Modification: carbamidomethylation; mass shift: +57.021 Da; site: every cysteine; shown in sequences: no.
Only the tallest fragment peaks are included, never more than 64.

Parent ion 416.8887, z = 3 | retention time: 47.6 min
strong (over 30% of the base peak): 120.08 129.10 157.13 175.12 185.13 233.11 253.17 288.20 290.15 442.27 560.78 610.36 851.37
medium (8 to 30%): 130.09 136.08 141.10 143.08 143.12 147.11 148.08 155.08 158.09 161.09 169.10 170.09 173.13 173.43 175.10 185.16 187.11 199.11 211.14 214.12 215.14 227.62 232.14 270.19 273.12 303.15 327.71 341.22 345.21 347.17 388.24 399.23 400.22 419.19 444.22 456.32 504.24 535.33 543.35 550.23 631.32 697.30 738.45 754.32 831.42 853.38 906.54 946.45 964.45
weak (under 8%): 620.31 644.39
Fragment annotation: 175.12 is y_1; 560.78 is y_9++; 851.37 is y_7; 120.08 is imm. F; 290.15 is y_2; 550.23 is y_4; 158.09 is y_1-NH3; 535.33 is b_5-NH3; 419.19 is y_3; 754.32 is y_6; 504.24 is y_8++; 697.30 is y_5; 273.12 is y_2-NH3; 341.22 is b_6-H2O++
Proposed peptide: KLRPGFMEDR (prob. 99%)
Modified residues: none
Theoretical neutral mass: 1247.6445 Da
Mass error: -0.2 ppm
Matched intensity: 33%
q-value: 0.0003
From protein: DBIRD complex subunit ZNF326 (ZNF326, Q5BKZ1)
Residues: 140-149
Termini: one end was not made by the enzyme
Stretches of unproven order: none

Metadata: The specimen is from Homo sapiens. Sample conditions: strain: HEK293T; material: cells; genotype: 3x-FLAG empty vector; treatment: anti-FLAG pull-down; extract: anti-FLAG immunoprecipitation. The proteins had been digested by trypsin. Acquisition details: instrument Orbitrap Fusion, fragmentation HCD.